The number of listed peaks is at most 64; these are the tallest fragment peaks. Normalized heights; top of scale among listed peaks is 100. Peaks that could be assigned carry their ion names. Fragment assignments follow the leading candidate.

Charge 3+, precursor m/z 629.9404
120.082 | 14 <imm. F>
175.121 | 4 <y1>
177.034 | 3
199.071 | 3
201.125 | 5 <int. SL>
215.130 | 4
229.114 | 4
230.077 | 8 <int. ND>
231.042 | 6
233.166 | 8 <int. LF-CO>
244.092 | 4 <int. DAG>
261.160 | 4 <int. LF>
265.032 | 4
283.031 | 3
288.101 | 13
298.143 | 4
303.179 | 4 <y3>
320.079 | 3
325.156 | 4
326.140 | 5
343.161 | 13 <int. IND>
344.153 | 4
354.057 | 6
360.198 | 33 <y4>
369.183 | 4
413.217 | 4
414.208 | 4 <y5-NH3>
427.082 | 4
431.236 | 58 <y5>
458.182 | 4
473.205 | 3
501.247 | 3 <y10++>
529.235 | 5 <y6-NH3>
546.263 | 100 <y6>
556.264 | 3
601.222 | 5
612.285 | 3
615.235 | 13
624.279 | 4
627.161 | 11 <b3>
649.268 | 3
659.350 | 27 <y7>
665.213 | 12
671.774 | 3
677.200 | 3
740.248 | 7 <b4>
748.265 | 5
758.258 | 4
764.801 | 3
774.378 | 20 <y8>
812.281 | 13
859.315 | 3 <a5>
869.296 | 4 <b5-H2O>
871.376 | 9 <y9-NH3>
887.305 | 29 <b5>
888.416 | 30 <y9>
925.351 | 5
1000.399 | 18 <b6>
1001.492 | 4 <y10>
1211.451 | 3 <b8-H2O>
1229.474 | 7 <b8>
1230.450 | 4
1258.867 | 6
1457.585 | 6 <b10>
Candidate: MC(+305.07)SLFINDLDAGAGR (good, 85%)
Calculated monoisotopic mass: 1886.7961 Da; Precursor mass error: +1.7 ppm; Explained intensity: 72%; Observed mass: 1886.799 Da; Order not shown by the fragments: M1-S3, A13-G14

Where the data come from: The sample: organism: Physcomitrella patens. Protease used: trypsin. MS/MS acquired on TripleTOF 5600.